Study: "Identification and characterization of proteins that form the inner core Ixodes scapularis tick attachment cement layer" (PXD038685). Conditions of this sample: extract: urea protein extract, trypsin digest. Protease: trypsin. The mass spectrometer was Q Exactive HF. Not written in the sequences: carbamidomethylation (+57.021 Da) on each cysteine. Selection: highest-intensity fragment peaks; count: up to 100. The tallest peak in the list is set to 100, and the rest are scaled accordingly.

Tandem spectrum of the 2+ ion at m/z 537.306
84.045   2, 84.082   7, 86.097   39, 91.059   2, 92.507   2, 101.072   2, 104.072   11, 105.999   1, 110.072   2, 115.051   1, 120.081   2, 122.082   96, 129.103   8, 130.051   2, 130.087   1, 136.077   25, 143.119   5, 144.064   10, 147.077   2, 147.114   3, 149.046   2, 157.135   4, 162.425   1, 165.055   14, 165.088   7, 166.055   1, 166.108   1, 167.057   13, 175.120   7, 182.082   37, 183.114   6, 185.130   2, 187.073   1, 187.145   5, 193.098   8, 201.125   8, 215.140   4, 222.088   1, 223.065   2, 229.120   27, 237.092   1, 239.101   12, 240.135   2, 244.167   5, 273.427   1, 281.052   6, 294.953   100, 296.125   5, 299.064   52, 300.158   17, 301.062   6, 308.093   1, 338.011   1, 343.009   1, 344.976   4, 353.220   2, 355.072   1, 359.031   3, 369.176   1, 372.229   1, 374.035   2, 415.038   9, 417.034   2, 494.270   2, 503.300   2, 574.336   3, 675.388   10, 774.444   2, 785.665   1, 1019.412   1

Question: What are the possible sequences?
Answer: {"IDAVTAQTVR": "99%"}

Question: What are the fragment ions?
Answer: 84.045 is Q-NH3 immonium, 86.097 is L/I immonium, 101.072 is Q immonium, 175.120 is y1, 201.125 is a2, 229.120 is b2, 300.158 is b3, 503.300 is y4, 574.336 is y5, 675.388 is y6, 774.444 is y7

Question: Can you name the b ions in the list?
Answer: b2 and b3.

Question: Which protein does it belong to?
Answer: Mitochondrial-processing peptidase subunit beta (8024783, B7P573, Ixodes scapularis), residues 432 to 441.

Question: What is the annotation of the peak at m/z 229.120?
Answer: At m/z 229.120: b2, corresponding to the first 2 residues (ID), charge 1+.